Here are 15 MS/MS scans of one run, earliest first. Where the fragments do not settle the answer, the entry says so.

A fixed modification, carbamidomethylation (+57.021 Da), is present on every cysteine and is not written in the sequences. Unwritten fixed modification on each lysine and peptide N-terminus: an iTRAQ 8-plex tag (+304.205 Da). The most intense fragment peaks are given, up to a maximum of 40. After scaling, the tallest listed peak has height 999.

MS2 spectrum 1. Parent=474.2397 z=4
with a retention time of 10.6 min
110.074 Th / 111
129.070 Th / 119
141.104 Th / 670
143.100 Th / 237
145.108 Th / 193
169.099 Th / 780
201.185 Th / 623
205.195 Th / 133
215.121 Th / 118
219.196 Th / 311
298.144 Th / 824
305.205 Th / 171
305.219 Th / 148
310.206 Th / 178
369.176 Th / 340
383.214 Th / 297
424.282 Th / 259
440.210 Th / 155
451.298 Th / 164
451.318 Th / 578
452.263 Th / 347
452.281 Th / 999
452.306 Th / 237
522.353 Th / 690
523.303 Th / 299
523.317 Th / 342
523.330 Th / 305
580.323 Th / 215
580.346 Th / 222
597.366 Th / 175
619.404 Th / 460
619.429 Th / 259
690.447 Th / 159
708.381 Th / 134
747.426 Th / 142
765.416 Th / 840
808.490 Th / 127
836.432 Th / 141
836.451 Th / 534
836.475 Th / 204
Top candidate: no peptide assigned

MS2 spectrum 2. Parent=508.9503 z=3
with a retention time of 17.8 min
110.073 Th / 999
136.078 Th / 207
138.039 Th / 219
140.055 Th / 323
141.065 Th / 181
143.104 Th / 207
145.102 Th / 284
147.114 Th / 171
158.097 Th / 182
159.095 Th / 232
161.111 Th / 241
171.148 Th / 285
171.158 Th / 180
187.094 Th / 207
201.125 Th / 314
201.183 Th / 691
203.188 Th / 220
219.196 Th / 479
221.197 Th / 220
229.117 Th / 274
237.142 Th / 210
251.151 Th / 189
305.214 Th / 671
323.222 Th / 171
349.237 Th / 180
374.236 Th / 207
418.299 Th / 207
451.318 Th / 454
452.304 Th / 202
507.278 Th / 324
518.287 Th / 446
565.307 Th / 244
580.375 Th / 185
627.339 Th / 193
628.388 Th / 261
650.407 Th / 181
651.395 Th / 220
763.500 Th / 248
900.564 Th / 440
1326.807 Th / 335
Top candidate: SDLNGGQLNFR
Confidence in the match: 30%
Next best: none
Ions assigned: b2 507.278, tag ion 305.214

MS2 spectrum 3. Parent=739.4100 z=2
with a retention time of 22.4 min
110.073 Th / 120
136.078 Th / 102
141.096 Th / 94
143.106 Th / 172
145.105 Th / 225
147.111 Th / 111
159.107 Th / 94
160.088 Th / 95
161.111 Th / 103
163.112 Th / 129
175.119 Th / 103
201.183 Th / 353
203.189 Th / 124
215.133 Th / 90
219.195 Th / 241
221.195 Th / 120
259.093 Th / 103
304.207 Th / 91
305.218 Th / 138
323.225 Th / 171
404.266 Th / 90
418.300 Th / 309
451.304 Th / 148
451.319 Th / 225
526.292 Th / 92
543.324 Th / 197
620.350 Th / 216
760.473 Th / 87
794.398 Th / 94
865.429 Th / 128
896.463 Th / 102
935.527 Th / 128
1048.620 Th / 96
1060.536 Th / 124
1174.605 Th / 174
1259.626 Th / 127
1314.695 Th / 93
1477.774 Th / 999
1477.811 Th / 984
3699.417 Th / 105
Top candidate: ISDFEMK
Confidence in the match: 40%
Next best: none
Ions assigned: y1 451.319, y6 1060.536, b1 418.300, b3 620.350, b5 896.463, parent 1477.811

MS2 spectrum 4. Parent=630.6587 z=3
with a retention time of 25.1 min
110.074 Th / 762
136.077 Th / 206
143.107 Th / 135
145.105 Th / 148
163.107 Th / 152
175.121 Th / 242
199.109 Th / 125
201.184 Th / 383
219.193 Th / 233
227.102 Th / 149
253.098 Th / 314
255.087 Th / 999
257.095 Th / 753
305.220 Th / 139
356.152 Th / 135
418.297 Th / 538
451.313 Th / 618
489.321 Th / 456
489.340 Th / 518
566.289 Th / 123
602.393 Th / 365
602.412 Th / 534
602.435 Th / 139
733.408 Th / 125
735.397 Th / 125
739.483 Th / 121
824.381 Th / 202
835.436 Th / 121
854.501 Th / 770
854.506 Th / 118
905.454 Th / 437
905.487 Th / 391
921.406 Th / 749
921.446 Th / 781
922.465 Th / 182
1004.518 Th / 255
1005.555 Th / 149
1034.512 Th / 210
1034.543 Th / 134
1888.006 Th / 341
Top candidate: unidentified

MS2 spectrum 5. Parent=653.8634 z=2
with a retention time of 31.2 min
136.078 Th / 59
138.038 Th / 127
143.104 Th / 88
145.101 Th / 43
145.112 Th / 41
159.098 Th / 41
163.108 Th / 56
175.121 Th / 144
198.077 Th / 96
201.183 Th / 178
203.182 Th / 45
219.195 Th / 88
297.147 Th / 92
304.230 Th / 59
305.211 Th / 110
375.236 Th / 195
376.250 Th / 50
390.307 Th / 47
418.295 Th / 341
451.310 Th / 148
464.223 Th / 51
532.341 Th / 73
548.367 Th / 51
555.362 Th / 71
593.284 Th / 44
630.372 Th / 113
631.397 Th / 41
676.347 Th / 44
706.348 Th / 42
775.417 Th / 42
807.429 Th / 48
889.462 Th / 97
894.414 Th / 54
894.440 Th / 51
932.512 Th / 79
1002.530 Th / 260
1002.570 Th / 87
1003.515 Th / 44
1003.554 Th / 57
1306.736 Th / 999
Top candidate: LNVWDLSR
Confidence in the match: 70%
Next best: none
Ions assigned: y1 175.121, y3 375.236, y5 676.347, y6 775.417, y7 889.462, b1 418.295, b2 532.341, b3 631.397, b5 932.512, a1 390.307, tag ion 305.211

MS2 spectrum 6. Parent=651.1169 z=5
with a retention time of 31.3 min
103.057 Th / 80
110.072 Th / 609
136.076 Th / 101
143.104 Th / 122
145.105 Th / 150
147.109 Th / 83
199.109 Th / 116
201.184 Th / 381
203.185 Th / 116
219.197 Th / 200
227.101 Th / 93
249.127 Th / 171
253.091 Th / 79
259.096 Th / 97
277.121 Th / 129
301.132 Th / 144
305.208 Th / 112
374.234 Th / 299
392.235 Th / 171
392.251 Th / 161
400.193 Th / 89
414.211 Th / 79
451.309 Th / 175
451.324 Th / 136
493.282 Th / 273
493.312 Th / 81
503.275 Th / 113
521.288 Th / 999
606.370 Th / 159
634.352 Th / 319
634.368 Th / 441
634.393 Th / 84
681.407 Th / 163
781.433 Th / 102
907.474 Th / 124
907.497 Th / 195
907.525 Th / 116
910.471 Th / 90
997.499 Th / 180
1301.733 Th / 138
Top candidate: SELFEEAGEDHVYHIFHPETEK
Confidence in the match: 90%
Next best: none
Formula: C133[13C]14H215N35[15N]2O46
Ions assigned: y1 451.324, y3 681.407, y5 907.497, b1 392.251, b2 521.288, b3 634.368, b4 781.433, b5 910.471, b2-H2O 503.275, a3 606.370, int PE-CO 199.109, int PE 227.101, int DH 253.091, int YHI 414.211, immonium H 110.072, immonium Y 136.076

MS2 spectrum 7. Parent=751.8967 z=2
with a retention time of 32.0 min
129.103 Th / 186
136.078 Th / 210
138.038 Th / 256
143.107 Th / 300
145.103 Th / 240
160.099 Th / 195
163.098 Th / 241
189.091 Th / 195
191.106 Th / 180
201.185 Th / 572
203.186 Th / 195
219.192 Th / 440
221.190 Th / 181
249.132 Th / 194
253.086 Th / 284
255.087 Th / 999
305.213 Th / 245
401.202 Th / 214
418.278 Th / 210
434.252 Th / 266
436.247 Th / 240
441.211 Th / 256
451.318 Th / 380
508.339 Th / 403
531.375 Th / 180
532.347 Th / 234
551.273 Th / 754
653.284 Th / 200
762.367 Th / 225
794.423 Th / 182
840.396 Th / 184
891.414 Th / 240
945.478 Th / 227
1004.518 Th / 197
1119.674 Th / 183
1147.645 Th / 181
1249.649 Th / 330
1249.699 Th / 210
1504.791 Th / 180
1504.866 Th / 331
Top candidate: none found

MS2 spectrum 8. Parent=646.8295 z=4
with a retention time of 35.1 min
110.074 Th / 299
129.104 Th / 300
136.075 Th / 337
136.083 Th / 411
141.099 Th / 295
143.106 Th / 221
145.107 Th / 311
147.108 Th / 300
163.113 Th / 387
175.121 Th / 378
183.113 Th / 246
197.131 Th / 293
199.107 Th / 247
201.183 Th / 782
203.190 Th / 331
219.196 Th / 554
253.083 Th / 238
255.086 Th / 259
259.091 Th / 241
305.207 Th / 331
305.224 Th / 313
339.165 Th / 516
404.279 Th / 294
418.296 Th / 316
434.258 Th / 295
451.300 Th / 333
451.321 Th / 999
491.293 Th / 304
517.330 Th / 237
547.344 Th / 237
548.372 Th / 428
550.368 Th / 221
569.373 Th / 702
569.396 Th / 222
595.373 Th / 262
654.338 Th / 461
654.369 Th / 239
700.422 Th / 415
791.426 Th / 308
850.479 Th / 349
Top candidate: EGYPLVDIMTGENEPSPK
Confidence in the match: 60%
Next best: none
Ions assigned: y1 451.321, y2 548.372, b1 434.258, b3 654.338, immonium Y 136.075

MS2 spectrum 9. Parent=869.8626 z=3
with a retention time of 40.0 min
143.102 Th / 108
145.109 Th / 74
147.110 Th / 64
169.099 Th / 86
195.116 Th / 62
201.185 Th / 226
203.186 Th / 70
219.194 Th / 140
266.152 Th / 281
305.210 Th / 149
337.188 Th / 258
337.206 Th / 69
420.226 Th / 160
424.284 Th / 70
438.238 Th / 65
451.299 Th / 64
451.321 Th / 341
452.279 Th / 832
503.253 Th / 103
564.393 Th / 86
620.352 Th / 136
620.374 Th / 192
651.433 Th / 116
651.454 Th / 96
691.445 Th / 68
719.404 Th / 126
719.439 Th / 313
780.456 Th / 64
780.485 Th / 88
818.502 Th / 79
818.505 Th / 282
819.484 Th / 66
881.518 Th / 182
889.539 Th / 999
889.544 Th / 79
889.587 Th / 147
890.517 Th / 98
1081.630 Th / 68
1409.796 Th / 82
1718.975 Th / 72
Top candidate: FPAVVAPPAATTVSLTESIK
Confidence in the match: 99%
Next best: none
Formula: C106[13C]14H199N27[15N]2O34
Ions assigned: y1 451.321, y2 564.393, y3 651.433, y4 780.485, y5 881.518, y7 1081.630, y14 1718.975, b1 452.279, b3 620.374, b4 719.439, b5 818.505, b6 889.544, b12-H2O 1409.796, a1 424.284, a4 691.445, int APPA 337.188, tag ion 305.210

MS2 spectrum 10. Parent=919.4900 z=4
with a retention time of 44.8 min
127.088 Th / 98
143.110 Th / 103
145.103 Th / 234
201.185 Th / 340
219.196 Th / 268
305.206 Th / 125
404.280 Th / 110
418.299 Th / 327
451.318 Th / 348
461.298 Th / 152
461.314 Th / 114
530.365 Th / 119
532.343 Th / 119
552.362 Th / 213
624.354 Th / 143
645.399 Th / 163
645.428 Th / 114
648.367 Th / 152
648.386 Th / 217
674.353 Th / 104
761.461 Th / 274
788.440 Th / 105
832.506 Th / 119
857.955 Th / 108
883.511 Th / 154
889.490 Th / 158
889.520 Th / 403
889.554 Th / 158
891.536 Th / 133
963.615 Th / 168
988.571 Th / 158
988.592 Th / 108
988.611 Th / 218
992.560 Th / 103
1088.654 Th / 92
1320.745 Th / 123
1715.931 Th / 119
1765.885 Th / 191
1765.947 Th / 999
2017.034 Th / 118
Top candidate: no confident match

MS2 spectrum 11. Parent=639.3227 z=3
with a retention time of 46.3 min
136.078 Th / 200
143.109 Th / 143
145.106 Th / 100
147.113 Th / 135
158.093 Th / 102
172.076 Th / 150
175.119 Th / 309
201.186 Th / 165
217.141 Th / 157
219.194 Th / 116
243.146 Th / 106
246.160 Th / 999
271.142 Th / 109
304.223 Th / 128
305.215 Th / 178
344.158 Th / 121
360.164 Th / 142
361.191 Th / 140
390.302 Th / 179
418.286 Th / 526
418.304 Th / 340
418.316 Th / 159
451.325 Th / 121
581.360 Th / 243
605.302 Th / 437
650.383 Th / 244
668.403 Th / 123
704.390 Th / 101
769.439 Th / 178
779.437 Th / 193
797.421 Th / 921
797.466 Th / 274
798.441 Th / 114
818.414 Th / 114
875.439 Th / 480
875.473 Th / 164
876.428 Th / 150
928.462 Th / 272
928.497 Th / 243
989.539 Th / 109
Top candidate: IYSEMIGNVMIDAR
Confidence in the match: 99%
Next best: none
Formula: C76[13C]7H138N21[15N]O25S2
Ions assigned: y1 175.119, y2 246.160, y5 605.302, y6 704.390, y7 818.414, y8 875.439, b1 418.304, b2 581.360, b3 668.403, b4 797.421, b5 928.462, y1-NH3 158.093, y3-NH3 344.158, b3-H2O 650.383, b4-H2O 779.437, a1 390.302, a4 769.439, int GNV 271.142, immonium Y 136.078, tag ion 305.215

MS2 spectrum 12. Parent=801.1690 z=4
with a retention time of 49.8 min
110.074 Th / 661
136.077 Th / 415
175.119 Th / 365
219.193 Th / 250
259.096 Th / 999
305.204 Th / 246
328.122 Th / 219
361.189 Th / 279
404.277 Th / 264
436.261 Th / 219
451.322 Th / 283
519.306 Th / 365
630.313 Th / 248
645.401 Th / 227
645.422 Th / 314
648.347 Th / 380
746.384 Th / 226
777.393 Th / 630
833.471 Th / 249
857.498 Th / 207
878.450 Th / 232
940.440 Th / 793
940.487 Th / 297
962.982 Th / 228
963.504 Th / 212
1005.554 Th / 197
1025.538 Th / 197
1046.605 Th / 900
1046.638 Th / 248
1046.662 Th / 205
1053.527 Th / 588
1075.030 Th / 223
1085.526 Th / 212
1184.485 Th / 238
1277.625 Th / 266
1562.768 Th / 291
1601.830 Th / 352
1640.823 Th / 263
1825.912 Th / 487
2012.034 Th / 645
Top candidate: unidentified
A peptide near this m/z would explain some peaks: VDEEYIHSVADFMVTNGRPLFTTVR, charge 4, m/z 800.92; its peaks: y1 175.119, b2 519.306, b3 648.347, b4 777.393, y9 1046.605, b8 1277.625, b11 1562.768

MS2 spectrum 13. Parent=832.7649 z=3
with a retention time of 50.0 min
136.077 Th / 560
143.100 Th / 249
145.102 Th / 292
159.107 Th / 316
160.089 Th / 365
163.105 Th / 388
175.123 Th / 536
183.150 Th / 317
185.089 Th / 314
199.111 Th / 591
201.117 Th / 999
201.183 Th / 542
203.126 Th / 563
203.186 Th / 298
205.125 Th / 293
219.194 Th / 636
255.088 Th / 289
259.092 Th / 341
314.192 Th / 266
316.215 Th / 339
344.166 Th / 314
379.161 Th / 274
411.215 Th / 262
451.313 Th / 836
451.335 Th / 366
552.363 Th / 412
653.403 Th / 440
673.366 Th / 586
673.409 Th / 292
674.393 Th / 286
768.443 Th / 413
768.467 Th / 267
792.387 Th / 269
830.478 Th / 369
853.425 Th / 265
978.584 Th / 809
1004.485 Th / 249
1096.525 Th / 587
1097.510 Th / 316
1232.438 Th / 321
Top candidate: WWDQQEFRDLDALQWR
Confidence in the match: 60%
Next best: none
Ions assigned: y5 673.366, b3 792.387, b13++ 1004.485, y2-NH3 344.166

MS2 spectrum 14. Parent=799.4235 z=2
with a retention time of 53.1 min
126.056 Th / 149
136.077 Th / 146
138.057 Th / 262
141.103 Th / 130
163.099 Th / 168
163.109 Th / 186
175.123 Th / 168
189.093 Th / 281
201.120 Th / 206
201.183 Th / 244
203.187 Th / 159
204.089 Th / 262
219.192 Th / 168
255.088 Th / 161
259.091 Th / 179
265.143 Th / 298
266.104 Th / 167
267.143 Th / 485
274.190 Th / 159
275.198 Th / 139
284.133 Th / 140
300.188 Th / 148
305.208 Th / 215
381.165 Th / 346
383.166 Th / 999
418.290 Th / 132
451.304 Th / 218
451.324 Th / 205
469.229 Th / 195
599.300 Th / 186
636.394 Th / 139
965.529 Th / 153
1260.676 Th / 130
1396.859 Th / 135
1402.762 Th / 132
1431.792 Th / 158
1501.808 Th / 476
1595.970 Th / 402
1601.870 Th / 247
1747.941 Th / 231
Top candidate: not identified

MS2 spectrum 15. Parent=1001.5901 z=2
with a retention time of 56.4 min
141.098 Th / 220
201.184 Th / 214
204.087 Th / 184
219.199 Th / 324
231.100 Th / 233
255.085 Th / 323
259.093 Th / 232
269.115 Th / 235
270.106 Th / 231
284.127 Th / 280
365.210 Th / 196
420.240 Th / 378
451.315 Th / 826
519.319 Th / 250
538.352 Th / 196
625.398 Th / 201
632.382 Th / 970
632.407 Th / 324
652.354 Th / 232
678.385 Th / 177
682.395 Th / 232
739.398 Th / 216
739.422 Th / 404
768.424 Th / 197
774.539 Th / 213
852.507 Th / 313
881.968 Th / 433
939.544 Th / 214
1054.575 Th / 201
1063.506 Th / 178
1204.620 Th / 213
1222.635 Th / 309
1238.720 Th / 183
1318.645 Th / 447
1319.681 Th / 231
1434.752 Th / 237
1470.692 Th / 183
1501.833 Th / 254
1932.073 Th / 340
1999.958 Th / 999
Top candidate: DVDYTGGLLLISK
Confidence in the match: 35%
Next best: KGNQNLCGAK, 10%
More than one peptide fits the precursor and some of the fragments.
Ions assigned for the leading candidate: y1 451.315, y2 538.352, b1 420.240

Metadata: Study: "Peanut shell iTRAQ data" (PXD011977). The sample comes from Arachis hypogaea. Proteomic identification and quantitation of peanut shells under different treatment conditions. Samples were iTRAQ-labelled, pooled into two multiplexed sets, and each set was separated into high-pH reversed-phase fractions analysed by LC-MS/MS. The sample: run type: fraction series; material: shell; extract: high-pH reversed-phase peptide fraction; itraq channels: mixed treatment conditions. Digestion of the proteins employed trypsin. Instrument | TripleTOF 5600.